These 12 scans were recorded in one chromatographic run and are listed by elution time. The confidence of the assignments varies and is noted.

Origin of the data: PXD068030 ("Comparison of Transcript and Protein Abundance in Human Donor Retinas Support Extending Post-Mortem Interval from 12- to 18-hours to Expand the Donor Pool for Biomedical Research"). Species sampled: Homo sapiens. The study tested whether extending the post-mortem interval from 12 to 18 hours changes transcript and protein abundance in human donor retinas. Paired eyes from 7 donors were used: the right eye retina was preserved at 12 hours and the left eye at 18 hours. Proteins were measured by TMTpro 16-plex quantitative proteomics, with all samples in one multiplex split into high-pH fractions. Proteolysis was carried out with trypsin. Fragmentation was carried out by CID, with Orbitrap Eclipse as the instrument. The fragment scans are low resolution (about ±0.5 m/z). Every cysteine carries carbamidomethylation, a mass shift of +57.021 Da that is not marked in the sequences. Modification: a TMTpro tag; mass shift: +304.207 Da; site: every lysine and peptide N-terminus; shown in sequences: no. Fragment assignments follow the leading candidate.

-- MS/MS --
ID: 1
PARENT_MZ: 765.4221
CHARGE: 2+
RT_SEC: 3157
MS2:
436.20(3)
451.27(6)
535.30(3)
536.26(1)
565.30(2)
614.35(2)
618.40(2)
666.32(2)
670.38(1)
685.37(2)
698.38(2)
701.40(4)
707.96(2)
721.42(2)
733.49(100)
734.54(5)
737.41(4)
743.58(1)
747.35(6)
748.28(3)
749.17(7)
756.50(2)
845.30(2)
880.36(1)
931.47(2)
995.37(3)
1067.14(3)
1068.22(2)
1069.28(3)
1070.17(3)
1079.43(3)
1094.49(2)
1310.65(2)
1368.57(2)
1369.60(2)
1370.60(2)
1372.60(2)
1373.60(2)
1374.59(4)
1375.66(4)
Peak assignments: 451.27 = y1, 614.35 = y2, 685.37 = y3, 995.37 = y5, 1094.49 = y6, 436.20 = b1, 535.30 = b2, 698.38 = b3, 1079.43 = b6, 670.38 = a3, 756.50 = parent-H2O++, 536.26 = b2 13C
Proposed sequence: MVYM[Oxidation]AYK, 0.90
Formula: C58[13C]14H114N10[15N]4O17S2

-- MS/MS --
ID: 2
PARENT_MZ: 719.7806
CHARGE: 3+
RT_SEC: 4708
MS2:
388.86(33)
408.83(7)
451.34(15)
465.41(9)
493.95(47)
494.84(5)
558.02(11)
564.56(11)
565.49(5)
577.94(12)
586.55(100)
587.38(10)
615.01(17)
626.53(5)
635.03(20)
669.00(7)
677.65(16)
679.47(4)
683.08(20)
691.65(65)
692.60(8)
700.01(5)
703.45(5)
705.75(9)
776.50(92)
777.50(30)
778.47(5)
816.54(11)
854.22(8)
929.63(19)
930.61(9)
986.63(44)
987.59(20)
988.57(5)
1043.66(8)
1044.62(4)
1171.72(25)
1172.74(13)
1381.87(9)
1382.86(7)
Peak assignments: 451.34 = y1, 564.56 = y2, 679.47 = y3, 776.50 = y4, 388.86 = y4++, 986.63 = y6, 493.95 = y6++, 558.02 = y7++, 615.01 = y8++, 703.45 = b3, 816.54 = b4, 408.83 = b4++, 929.63 = b5, 465.41 = b5++, 1043.66 = b6, 1171.72 = b7, 586.55 = b7++, 635.03 = b8++, 1381.87 = b9, 691.65 = b9++, 854.22 = b12++, 565.49 = y2 13C, 777.50 = y4 13C, 930.61 = b5 13C, 987.59 = y6 13C, 1044.62 = b6 13C, 1172.74 = b7 13C, 1382.86 = b9 13C
Proposed sequence: Q[Deamidated]LRLINQPLPDLK, 0.90; QLR[Deamidated]LINQPLPDLK, 0.10
The site of the modification is ambiguous.
Formula: C86[13C]14H171N21[15N]4O26

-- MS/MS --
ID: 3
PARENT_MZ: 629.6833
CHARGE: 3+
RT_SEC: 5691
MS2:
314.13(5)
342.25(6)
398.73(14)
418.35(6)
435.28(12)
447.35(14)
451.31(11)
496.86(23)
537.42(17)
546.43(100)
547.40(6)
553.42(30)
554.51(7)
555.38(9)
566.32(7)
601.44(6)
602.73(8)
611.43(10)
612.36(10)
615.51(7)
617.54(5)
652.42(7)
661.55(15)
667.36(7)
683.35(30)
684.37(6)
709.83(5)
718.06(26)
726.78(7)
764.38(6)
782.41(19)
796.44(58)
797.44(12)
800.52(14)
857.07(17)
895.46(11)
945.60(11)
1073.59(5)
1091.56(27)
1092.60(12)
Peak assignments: 435.28 = y3, 566.32 = y4, 667.36 = y5, 782.41 = y6, 895.46 = y7, 1091.56 = y9, 546.43 = y9++, 555.38 = b2, 683.35 = b3, 796.44 = b4, 398.73 = b4++, 447.35 = b5++, 496.86 = b6++, 553.42 = b7++, 661.55 = b9++, 726.78 = b10++, 800.52 = b11++, 857.07 = b12++, 764.38 = y6-H2O, 1073.59 = y9-H2O, 652.42 = b9-H2O++, 718.06 = b10-H2O++, 537.42 = y9-H2O++ or b2-H2O, 684.37 = b3 13C, 797.44 = b4 13C, 1092.60 = y9 13C
Proposed sequence: SYQLPVLDTMFLR, 0.99
Formula: C81[13C]7H140N18[15N]2O23S

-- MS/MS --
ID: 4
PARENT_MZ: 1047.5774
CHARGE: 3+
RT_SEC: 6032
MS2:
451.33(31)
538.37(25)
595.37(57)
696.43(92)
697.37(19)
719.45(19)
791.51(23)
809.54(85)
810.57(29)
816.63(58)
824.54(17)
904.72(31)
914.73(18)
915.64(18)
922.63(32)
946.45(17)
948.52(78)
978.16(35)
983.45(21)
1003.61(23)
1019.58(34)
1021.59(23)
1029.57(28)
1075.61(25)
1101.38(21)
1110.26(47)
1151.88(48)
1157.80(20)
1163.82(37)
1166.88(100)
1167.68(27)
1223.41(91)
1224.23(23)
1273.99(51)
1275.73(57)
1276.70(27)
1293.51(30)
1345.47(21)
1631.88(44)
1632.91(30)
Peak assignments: 451.33 = y1, 538.37 = y2, 595.37 = y3, 696.43 = y4, 809.54 = y5, 922.63 = y6, 983.45 = y16++, 1075.61 = b7, 1275.73 = b9, 1631.88 = b12, 816.63 = b12++, 1110.26 = b18++, 1166.88 = b19++, 1223.41 = b20++, 1273.99 = b21++, 791.51 = y5-H2O, 1157.80 = b19-H2O++, 697.37 = y4 13C, 810.57 = y5 13C, 1276.70 = b9 13C, 1632.91 = b12 13C
Proposed sequence: LGPVMCLTVDQISSGQDLIITGSK, 0.90
Formula: C124[13C]14H236N30[15N]4O43S2

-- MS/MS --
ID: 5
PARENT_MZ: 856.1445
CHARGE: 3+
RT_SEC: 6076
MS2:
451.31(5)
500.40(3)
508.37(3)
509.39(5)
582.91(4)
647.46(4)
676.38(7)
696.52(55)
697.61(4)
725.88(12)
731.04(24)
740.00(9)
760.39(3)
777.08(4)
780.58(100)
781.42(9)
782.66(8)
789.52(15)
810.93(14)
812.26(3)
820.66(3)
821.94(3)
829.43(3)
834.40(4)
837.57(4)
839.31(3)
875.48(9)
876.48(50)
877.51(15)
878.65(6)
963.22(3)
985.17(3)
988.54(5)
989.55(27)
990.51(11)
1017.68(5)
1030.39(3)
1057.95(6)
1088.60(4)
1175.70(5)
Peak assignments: 451.31 = y3, 508.37 = y4, 876.48 = y8, 989.55 = y9, 1088.60 = y10, 1175.70 = y11, 1017.68 = b7, 696.52 = b10++, 740.00 = b11++, 789.52 = b12++, 731.04 = b11-H2O++, 780.58 = b12-H2O++, 877.51 = y8 13C, 990.51 = y9 13C
Proposed sequence: QALVDSVFQVSVLPGN[Deamidated]VGYLR, 0.75

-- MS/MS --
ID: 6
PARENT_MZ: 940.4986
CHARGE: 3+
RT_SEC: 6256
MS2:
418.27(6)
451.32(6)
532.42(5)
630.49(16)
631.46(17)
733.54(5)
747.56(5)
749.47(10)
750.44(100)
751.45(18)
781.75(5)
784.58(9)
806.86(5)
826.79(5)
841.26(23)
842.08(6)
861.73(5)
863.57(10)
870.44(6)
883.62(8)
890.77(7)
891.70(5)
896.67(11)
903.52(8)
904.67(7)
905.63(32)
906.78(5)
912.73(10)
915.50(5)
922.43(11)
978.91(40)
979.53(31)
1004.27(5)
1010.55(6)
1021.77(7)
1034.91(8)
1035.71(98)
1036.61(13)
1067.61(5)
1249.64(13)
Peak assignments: 451.32 = y1, 750.44 = y4, 863.57 = y5, 1010.55 = y6, 418.27 = b1, 903.52 = b6, 1249.64 = b9, 784.58 = b12++, 841.26 = b13++, 905.63 = b14++, 978.91 = b15++, 1035.71 = b16++, 896.67 = b14-H2O++, 751.45 = y4 13C
Proposed sequence: LDSLGLCSVSCALEFIPN[Deamidated]SK, 0.85
Formula: C111[13C]14H205N25[15N]4O39S2

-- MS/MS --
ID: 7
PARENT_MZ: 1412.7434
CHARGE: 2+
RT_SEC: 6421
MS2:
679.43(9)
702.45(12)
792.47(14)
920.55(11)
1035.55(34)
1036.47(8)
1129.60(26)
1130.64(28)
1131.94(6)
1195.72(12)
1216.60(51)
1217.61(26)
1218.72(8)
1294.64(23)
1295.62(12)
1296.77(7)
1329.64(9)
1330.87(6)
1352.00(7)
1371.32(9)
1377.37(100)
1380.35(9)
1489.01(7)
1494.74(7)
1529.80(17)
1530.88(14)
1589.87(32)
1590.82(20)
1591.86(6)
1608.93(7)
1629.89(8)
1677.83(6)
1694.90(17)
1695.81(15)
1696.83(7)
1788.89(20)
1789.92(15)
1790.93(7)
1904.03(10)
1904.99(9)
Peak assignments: 702.45 = y6, 1129.60 = y10, 1216.60 = y11, 1329.64 = y12, 1529.80 = y14, 1788.89 = y16, 1904.03 = y17, 679.43 = b3, 792.47 = b4, 920.55 = b5, 1035.55 = b6, 1195.72 = b7, 1294.64 = b8, 1494.74 = b10, 1694.90 = b12, 1589.87 = b11-H2O, 1677.83 = b12-NH3, 1036.47 = b6 13C, 1217.61 = y11 13C, 1295.62 = b8 13C, 1530.88 = y14 13C, 1695.81 = b12 13C, 1789.92 = y16 13C, 1904.99 = y17 13C
Proposed sequence: TSWLQDCVLSLSPTNDLMVIAR with an M+1 precursor, 0.90
Formula: C117[13C]7H204N30[15N]2O38S2

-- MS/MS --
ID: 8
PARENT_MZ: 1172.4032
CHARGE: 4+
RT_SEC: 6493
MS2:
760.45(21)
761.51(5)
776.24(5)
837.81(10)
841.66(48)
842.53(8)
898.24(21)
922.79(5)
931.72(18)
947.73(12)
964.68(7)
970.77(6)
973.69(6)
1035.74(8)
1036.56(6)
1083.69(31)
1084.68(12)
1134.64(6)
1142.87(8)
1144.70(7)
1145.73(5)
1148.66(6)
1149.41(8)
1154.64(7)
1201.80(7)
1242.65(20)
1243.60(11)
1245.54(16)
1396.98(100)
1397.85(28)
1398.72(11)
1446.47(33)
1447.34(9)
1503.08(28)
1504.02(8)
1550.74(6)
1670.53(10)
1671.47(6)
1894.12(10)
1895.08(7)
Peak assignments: 1242.65 = y8, 973.69 = y12++, 1396.98 = y20++, 931.72 = y20+++, 1446.47 = y21++, 1503.08 = y22++, 1201.80 = y27+++, 760.45 = b4, 970.77 = b6, 1083.69 = b7, 841.66 = b12++, 898.24 = b13++, 1894.12 = b14, 947.73 = b14++, 761.51 = b4 13C, 1084.68 = b7 13C, 1243.60 = y8 13C, 1895.08 = b14 13C
Proposed sequence: DINIPLLPMEQLIVPADTTM[Oxidation]TLTGLKPDTTYDVK with an M+1 precursor, 0.90
Formula: C192[13C]21H353N41[15N]6O64S2

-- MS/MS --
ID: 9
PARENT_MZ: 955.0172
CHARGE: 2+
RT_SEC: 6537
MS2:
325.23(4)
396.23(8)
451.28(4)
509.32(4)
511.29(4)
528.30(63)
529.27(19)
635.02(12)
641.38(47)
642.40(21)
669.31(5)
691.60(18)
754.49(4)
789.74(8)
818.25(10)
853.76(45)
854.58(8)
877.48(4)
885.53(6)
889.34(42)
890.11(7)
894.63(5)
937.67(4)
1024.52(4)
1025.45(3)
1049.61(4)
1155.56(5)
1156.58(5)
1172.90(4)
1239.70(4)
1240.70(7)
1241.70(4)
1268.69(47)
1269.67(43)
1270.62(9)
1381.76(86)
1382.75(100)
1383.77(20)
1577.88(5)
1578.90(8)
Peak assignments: 528.30 = y6, 641.38 = y7, 754.49 = y8, 885.53 = y9, 877.48 = b5, 1024.52 = b6, 1155.56 = b7, 1268.69 = b8, 1381.76 = b9, 1577.88 = b11, 511.29 = y6-NH3, 1240.70 = a8, 529.27 = y6 13C, 642.40 = y7 13C, 1156.58 = b7 13C, 1269.67 = b8 13C
Proposed sequence: LAMQEFMILPVGAAN, 0.90
Formula: C80[13C]7H142N18[15N]2O23S2

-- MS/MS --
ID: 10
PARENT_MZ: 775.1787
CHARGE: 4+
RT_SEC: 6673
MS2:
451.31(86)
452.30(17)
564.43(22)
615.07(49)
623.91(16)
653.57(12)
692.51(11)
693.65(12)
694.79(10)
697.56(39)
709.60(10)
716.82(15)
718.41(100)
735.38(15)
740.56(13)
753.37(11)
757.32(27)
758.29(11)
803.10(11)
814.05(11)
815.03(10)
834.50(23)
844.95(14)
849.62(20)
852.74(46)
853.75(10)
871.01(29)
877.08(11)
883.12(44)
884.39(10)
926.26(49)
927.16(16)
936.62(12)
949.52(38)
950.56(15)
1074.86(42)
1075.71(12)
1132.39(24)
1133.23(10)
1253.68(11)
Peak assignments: 451.31 = y1, 564.43 = y2, 692.51 = y3, 852.74 = y12++, 926.26 = y13++, 1074.86 = y16++, 1132.39 = y17++, 735.38 = b5, 834.50 = b6, 949.52 = b7, 697.56 = b11++, 718.41 = b5-NH3, 452.30 = y1 13C, 950.56 = b7 13C
Proposed sequence: SSQGAVDPSLFPSQILCLAEQIK with an M+1 precursor, 0.90
Formula: C125[13C]14H228N30[15N]4O42S

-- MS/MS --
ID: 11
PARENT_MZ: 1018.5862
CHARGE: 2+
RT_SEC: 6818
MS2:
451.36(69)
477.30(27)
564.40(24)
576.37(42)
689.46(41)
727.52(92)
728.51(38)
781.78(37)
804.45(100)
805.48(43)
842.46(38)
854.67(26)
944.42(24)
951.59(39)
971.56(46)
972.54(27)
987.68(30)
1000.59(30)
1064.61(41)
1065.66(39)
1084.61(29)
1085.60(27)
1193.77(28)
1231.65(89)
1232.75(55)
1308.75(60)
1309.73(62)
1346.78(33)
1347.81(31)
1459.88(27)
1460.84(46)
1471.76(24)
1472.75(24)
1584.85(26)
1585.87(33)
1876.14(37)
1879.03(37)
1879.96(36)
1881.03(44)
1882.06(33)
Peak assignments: 451.36 = y1, 564.40 = y2, 727.52 = y3, 842.46 = y4, 971.56 = y5, 1084.61 = y6, 1231.65 = y7, 1346.78 = y8, 1459.88 = y9, 477.30 = b2, 576.37 = b3, 689.46 = b4, 804.45 = b5, 951.59 = b6, 1064.61 = b7, 1193.77 = b8, 1308.75 = b9, 1471.76 = b10, 1584.85 = b11, 728.51 = y3 13C, 805.48 = b5 13C, 972.54 = y5 13C, 1232.75 = y7 13C, 1309.73 = b9 13C, 1347.81 = y8 13C, 1472.75 = b10 13C
Proposed sequence: TAVLDFIEDYLK with an M+1 precursor, 0.99
Formula: C83[13C]14H153N15[15N]4O27

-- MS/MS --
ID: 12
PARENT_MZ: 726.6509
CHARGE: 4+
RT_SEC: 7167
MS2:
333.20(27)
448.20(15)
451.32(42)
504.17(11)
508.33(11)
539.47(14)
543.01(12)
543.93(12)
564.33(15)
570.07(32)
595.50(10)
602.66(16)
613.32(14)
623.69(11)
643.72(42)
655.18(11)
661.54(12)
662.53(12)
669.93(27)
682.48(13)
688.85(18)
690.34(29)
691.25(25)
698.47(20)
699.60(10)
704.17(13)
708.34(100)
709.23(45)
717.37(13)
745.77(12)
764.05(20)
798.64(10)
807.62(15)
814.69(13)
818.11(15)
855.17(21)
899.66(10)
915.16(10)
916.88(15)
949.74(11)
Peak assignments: nothing assigned
Proposed sequence: not identified